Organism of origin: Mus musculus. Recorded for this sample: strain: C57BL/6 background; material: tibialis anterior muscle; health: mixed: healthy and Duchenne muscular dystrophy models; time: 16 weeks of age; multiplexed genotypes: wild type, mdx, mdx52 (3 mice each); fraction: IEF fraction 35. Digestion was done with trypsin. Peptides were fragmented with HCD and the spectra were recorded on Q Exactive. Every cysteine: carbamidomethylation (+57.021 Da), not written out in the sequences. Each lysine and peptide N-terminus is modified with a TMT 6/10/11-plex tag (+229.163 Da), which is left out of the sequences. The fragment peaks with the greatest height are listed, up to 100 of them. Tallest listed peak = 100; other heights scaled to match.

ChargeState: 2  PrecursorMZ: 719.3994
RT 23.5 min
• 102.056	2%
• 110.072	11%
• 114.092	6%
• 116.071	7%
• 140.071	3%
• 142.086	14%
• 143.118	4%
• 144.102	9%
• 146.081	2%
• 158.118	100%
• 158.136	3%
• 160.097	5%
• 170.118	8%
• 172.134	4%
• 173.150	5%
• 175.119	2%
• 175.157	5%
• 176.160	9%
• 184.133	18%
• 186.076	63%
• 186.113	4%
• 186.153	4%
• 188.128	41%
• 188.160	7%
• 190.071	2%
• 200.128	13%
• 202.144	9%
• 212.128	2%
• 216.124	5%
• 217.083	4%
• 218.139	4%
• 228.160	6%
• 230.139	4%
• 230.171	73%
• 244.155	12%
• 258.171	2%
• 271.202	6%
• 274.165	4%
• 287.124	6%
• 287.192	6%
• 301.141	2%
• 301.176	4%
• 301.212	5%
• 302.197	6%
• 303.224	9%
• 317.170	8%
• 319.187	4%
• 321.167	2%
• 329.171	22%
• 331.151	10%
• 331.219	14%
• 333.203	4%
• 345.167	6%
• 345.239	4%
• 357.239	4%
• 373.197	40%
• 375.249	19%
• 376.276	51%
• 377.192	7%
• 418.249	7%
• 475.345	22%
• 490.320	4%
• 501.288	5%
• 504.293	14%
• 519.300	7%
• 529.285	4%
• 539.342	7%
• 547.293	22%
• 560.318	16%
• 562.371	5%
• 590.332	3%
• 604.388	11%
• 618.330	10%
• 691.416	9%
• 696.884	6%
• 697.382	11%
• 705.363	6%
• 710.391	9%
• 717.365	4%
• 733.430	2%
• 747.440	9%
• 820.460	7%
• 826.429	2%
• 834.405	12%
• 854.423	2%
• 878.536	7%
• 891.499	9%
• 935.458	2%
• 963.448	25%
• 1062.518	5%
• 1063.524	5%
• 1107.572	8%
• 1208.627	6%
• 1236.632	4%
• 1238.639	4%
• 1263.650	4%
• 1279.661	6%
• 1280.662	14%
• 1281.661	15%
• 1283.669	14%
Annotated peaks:
- y1 +K, 376.276
- y2 +V, 475.345
- y3 +E, 604.388
- y4 +E, 733.430
- y5 +S, 820.460
- y6 +A, 891.499
- y8 +SQ[Deamidated], 1107.572
- b1 +T, 331.219
- b2 +S, 418.249
- b3 +Q[Deamidated], 547.293
- b4 +A, 618.330
- b5 +S, 705.363
- b6 +E, 834.405
- b7 +E, 963.448
- b8 +V, 1062.518
- b3-H2O, 529.285
- a1, 303.224
- a3, 519.300
- a4, 590.332
- a7, 935.458
- prec-H2O^2+, 710.391
- E immonium, 102.056
- intact tag, 230.171
- b8 M+1, 1063.524
Candidates:
- TSQ[Deamidated]ASEEVK (near certain, 99%)
Modifications: deamidation on Q3
Formula: C55[13C]8H106N12[15N]2O23
Theoretical neutral mass: 1436.7764 Da
Precursor error: +5.4 ppm
Share of listed intensity explained: 31%
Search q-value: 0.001
Protein: Titin (Ttn, A2ASS6)
Residues: 34817-34825
Observed mass: 1436.784 Da